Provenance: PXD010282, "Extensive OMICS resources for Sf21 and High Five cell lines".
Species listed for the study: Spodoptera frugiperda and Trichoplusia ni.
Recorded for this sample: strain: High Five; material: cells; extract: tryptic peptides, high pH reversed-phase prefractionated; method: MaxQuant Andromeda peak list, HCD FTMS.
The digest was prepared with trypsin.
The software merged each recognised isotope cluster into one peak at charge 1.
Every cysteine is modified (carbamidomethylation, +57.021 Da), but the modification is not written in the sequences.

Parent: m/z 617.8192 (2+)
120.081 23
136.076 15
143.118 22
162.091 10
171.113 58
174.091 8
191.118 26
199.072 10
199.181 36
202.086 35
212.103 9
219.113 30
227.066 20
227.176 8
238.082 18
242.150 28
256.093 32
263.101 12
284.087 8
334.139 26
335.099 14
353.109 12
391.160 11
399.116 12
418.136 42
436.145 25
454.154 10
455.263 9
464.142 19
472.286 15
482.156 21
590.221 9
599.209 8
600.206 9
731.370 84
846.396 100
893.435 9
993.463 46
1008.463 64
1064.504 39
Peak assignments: imm(F) = 120.08, a2 = 199.18, b2 = 227.18, y7 = 893.44, y8 = 1008.46
Best match: LIDFENEINK (confidence 60%); else something else (confidence 40%)